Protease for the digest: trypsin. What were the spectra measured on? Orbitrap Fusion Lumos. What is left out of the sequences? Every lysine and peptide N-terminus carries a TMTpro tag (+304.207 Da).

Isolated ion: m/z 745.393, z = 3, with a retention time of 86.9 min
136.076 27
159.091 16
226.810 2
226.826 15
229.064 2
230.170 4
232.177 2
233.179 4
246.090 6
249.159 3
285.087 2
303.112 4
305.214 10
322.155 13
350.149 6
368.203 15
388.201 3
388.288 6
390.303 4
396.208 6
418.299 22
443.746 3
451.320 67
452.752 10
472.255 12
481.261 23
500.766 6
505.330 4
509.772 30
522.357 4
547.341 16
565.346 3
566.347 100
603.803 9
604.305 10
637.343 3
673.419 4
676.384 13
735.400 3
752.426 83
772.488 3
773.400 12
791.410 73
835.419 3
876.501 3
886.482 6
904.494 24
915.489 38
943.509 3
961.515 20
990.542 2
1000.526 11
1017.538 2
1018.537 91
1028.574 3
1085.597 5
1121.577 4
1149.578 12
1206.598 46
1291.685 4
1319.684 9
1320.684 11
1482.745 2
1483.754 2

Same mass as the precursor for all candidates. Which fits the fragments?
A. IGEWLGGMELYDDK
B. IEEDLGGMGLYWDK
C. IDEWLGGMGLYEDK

Select B (IEEDLGGMGLYWDK). Totals of matched b and y ions: 3 for A, 17 for B and 7 for C.

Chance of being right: 0.99
Annotation:
566.347  y2
1018.537  b7
752.426  y3
791.410  b4
451.320  y1
1206.598  b9
915.489  y4
136.076  Y immonium
904.494  b5
418.299  b1
961.515  b6
159.091  W immonium
547.341  b2
368.203  y3-NH3++
676.384  b3
322.155  int. YW-CO
1149.578  b8
773.400  b4-H2O
1000.526  b7-H2O
1320.684  b10 isotope
305.214  intact tag
1319.684  b10
246.090  int. GGM
350.149  int. YW
886.482  b5-H2O
1085.597  y6
303.112  int. GGMG
1121.577  a8
390.303  a1
1291.685  a10
735.400  y3-NH3
943.509  b6-H2O
835.419  y12-H2O++
1028.574  y5
876.501  a5
990.542  a7
1483.754  b11 isotope
1482.745  b11